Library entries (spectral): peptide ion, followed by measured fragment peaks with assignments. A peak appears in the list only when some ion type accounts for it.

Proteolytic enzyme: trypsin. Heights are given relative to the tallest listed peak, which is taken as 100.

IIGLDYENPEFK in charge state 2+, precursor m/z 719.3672
120.081=4% <imm(F)>
129.101=17% <y1-H2O>
136.075=5% <imm(Y)>
147.113=5% <y1>
171.113=7% <int IG>
199.180=87% <a2>
212.102=2% <int NP>
276.171=1% <y2-H2O>
284.197=26% <b3>
294.181=15% <y2>
374.170=4% <int PEF>
399.224=3% <int IGLD>
502.264=3% <y4-H2O>
520.277=49% <y4>
617.295=12% <y5-NH3>
634.319=20% <y5>
763.363=15% <y6>
926.424=26% <y7>
1041.452=46% <y8>
1154.538=10% <y9>
1193.538=5% <y10-H2O>
1211.558=100% <y10>
1324.642=7% <y11>
Probability: 99%

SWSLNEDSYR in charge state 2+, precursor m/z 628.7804
136.076=14% <imm(Y)>
159.092=6% <imm(W)>
175.116=6% <y1>
183.111=3% <int SL-H2O>
201.122=3% <int SL>
244.094=7% <int NE>
246.124=41% <a2>
274.122=23% <b2>
338.181=2% <y2>
343.140=5% <b3-H2O>
361.148=4% <b3>
425.215=14% <y3>
540.239=8% <y4>
651.274=2% <y5-H2O>
669.280=9% <y5>
766.300=5% <y6-NH3>
783.326=35% <y6>
896.410=22% <y7>
965.436=1% <y8-H2O>
983.443=100% <y8>
Probability: 99%

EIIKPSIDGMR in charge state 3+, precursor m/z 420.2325
175.122=31% <y1>
215.136=31% <a2>
306.158=5% <y2>
313.187=6% <int KPS>
363.180=72% <y3>
478.208=72% <y4>
591.291=12% <y5>
650.387=26% <b6-H2O>
678.319=20% <y6>
757.366=10% <y7-H2O>
775.376=100% <y7>
903.473=17% <y8>
Probability: 99%

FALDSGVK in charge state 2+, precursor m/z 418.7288
120.081=100% <imm(F)>
129.101=10% <y1-H2O>
147.113=8% <y1>
191.118=27% <a2>
219.112=12% <b2>
246.181=2% <y2>
303.202=3% <y3>
373.171=3% <int LDSG>
390.237=19% <y4>
487.249=1% <y5-H2O>
505.262=13% <y5>
618.345=38% <y6>
689.382=36% <y7>
Probability: 99%